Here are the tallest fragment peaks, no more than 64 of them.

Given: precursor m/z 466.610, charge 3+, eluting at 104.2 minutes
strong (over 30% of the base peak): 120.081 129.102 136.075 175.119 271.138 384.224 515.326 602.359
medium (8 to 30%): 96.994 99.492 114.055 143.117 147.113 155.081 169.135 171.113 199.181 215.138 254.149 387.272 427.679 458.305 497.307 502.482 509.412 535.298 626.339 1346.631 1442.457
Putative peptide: (+57.02)-VNILEVASGAVLR [75%]
Precursor neutral mass: 1396.808 Da
Peak assignments: 129.102 (a1) | 271.138 (b2) | 384.224 (b3) | 515.326 (y5) | 602.359 (y6) | 175.119 (y1) | 497.307 (b4) | 387.272 (y3) | 458.305 (y4) | 626.339 (b5) | 171.113 (int VA) | 143.117 (int VA-CO)

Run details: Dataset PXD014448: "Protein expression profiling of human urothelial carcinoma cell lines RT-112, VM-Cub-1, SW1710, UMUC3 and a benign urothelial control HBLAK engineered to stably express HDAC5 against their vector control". Taxon: Homo sapiens. Peptides were produced with trypsin as the protease. The fragmentation method was HCD, and the measurements were made on Q Exactive.